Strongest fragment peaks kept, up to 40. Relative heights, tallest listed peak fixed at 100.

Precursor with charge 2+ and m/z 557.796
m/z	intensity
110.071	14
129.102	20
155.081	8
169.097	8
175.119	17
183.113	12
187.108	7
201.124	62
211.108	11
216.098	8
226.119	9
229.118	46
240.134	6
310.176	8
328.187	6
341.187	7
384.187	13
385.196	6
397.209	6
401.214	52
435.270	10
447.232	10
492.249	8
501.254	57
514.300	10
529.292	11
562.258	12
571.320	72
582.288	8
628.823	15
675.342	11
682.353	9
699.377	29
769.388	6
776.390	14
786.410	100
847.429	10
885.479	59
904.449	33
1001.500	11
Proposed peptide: IPGATLDSANR
Assignment confidence: very strong
Mods: none
Elemental formula: C46H79N15O17
Share of listed intensity explained: 23%
Bond coverage: 8 of 10
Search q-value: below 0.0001
Source protein: Two component transcriptional regulator, winged helix family (Amuc_1728, B2UMJ0)
Location: 136-146
Organism: Akkermansia muciniphila
Neutral mass: 1113.577 Da
Residues whose order the peaks leave open: S8-N10
Matched peaks: y(1) 175.119, internal PGA 226.119, y(4) 447.232, y(10)-H2O 2+ 492.249, y(10) 2+ 501.254, y(5) 562.258, y(6) 675.342, y(7) 776.390, y(8) 847.429, y(9) 904.449, y(10) 1001.500
Probably mixed in: EVVSQGLPER [z=2] - b(2) 229.118, b(3) 328.187, y(3) 401.214, y(4) 514.300, y(5) 571.320, y(6) 699.377, y(7) 786.410, y(8) 885.479

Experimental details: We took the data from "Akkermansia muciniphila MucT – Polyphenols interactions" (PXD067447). The origin of the sample is Akkermansia muciniphila ATCC BAA-835. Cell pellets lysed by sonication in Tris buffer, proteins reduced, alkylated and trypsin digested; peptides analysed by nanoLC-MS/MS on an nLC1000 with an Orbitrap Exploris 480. Sample conditions: strain: MucT (ATCC BAA-835); material: cells; medium: basal medium; treatment: vehicle control; time: 21 h. The protein sample was treated with trypsin for digestion. Fragment spectra were generated by HCD and measured on Orbitrap Exploris 480.